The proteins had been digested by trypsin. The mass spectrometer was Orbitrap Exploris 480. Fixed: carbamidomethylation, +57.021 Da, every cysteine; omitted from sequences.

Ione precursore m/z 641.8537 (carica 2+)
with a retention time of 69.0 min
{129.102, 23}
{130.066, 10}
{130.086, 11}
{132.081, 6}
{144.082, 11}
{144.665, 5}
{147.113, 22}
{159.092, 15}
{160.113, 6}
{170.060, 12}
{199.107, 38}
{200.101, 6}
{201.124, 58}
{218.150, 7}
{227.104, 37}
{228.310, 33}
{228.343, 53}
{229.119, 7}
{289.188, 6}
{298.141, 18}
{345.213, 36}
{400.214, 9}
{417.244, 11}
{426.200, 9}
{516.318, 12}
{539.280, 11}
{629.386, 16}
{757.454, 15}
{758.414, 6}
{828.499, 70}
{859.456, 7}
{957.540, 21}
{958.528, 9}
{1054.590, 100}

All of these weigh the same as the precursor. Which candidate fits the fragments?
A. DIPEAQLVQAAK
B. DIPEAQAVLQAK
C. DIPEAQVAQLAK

Candidate A. b and y ions matched to peaks: 10 for A, 8 for B and 8 for C.

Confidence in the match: near certain
Assignments: 1054.590: y10 | 828.499: y8 | 201.124: a2 | 199.107: int PE-CO | 227.104: int PE | 129.102: y1-H2O | 147.113: y1 | 957.540: y9 | 298.141: int PEA | 757.454: y7 | 516.318: y5 | 130.086: y1-NH3 | 417.244: y4 | 539.280: int PEAQL | 426.200: int PEAQ | 400.214: y4-NH3 | 218.150: y2 | 229.119: b2 | 289.188: y3 | 200.101: int AQ